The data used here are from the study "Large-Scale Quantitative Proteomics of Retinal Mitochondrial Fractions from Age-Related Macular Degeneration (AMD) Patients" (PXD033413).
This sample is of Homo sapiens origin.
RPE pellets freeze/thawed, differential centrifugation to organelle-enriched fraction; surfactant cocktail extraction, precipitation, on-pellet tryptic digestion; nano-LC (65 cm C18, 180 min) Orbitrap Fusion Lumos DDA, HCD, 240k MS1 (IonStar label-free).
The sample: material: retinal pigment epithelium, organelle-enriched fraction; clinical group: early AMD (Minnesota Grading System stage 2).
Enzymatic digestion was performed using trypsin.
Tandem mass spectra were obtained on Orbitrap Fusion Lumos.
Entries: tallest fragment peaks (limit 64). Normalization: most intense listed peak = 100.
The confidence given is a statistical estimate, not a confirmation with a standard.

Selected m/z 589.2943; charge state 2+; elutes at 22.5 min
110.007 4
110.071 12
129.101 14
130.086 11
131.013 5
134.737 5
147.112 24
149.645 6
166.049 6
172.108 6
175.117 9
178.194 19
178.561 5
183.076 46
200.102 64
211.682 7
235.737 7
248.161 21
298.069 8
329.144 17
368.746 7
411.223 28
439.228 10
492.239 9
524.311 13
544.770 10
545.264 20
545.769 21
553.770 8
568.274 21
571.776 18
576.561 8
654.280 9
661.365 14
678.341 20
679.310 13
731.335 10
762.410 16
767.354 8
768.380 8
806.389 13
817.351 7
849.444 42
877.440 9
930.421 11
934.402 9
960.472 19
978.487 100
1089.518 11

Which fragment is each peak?
147.112 = y1 +K, 248.161 = y2 +T, 411.223 = y3 +Y, 524.311 = y4 +I, 661.365 = y5 +H, 762.410 = y6 +T, 849.444 = y7 +S, 978.487 = y8 +E, 553.770 = y9^2 +Q, 200.102 = b2 +AQ, 329.144 = b3 +E, 654.280 = b6 +STH, 767.354 = b7 +I, 930.421 = b8 +Y, 129.101 = y1-H2O, 130.086 = y1-NH3, 960.472 = y8-H2O, 1089.518 = y9-NH3, 544.770 = y9-H2O^2, 545.264 = y9-NH3^2, 183.076 = b2-NH3, 172.108 = a2, 439.228 = internal-STHI, 110.071 = Imm-H, 545.769 = y9-NH3^2+i

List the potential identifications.
AQESTHIYTK (99%)